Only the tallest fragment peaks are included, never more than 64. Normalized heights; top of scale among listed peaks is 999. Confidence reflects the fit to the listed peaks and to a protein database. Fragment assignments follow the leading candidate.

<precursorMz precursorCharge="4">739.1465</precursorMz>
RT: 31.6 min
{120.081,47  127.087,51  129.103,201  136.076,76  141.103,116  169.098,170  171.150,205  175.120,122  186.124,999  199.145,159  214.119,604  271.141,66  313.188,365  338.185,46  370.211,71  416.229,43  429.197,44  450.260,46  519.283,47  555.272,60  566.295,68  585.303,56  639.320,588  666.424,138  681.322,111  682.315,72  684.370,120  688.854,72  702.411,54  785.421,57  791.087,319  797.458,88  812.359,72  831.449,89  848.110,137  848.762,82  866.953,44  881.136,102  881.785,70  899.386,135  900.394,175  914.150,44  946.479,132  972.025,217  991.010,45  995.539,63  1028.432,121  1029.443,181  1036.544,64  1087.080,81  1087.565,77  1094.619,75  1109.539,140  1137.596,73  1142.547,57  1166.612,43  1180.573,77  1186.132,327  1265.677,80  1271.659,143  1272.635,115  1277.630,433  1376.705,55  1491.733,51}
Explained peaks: 175.120 y1; 702.411 y5; 831.449 y6; 416.229 y6 2+; 946.479 y7; 1109.539 y8; 555.272 y8 2+; 1180.573 y9; 1277.630 y10; 639.320 y10 2+; 1376.705 y11; 688.854 y11 2+; 1491.733 y12; 866.953 y14 2+; 972.025 y16 2+; 1036.544 y17 2+; 1087.080 y18 2+; 1137.596 y19 2+; 1186.132 y20 2+; 791.087 y20 3+; 1271.659 y22 2+; 848.110 y22 3+; 881.136 y23 3+; 914.150 y24 3+; 214.119 b2; 313.188 b3; 566.295 b6-NH3; 995.539 b19-H2O 2+; 186.124 a2; 141.103 internal-PA-CO; 169.098 internal-PA; 171.150 internal-VV-CO; 199.145 internal-VV; 271.141 internal-VGN; 370.211 internal-VVGN; 429.197 internal-PTTE; 666.424 internal-PIKIDV; 136.076 imm(Y)
Best match: NVVVGNPTTEPIKIDVPAYDENWVKR
Confidence in the match: high, 99%
PTMs: none
Precursor error: +7.6 ppm
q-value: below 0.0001
Protein match: Related to ehbP of Methanothermobacter thermautotrophicus (MMP0940, Q6LYP8)
Protein's organism: Methanococcus maripaludis
Neutral mass: 2952.557 Da
Apparently also in the isolation window: NNKDIVITSSLESMDEVYR [z=3] - 338.185 y2; 585.303 b5; 681.322 y5; 684.370 b6; 797.458 b7; 812.359 y6; 1028.432 y8

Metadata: Species in the dataset: Nitratidesulfovibrio vulgaris str. Hildenborough and Methanococcus maripaludis S2. Sample details: treatment: monoculture; material: whole cells; medium: CCMA medium, anaerobic, 37 °C; time: stationary phase. For digestion, trypsin was used. Data were collected with HCD fragmentation on Orbitrap Exploris 480.